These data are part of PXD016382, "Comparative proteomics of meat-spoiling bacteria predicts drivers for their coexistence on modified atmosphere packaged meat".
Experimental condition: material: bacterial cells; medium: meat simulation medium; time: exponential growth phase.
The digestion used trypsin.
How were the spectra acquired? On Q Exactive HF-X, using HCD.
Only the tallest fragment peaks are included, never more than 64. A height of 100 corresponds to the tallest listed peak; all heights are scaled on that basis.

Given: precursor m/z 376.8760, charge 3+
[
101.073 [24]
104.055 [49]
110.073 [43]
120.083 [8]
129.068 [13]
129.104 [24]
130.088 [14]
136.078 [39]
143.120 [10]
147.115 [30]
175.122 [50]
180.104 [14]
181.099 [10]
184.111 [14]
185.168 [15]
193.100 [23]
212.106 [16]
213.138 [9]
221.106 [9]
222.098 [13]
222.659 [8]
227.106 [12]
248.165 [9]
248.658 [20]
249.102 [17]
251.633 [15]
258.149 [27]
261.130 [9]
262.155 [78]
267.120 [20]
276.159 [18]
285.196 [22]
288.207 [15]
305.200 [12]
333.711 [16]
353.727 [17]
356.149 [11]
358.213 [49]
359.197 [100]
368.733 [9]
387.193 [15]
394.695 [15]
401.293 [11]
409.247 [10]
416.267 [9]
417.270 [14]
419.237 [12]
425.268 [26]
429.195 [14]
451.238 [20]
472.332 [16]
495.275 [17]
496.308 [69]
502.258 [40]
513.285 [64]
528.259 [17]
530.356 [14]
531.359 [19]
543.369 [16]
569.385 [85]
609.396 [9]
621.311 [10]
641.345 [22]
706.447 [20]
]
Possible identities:
- GAVLM[+15.9949]ITHDR | 0.65
Neutral mass: 1127.606 Da
Annotated peaks: y(1) 175.12, y(4) 528.26, y(5) 641.35, y(6) 2+ 394.70, y(7) 2+ 451.24, b(2) 129.07, y(7)-CH4SO 2+ 419.24, a(2) 101.07, Imm-M 104.06, Imm-H 110.07